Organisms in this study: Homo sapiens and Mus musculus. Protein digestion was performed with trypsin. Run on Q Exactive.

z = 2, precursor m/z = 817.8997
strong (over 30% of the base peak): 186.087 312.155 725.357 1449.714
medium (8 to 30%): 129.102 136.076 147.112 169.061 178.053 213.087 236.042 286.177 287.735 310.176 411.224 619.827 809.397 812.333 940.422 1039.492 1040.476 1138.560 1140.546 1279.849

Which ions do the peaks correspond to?
y1 +K = 147.112, y2 +Y = 310.176, y6 = 812.333, y7 +K = 940.422, y8 +V = 1039.492, y9 +V = 1138.560, y12 +PDV = 1449.714, y12²⁺ = 725.357, b2 +GQ = 186.087, y1-H2O = 129.102, b2-NH3 = 169.061, internal-PD = 213.087, internal-PDV = 312.155, internal-PDVV = 411.224, imm Y = 136.076

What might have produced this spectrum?
1) GQPDVVVKEDEEYK 99%

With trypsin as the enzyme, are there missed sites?
Missed cleavage count: 1; located after K8.

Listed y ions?
y1, y2, y6, y7, y8, y9 and y12.

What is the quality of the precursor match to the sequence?
The theoretical m/z is 817.8990, which gives an error of +0.8 ppm.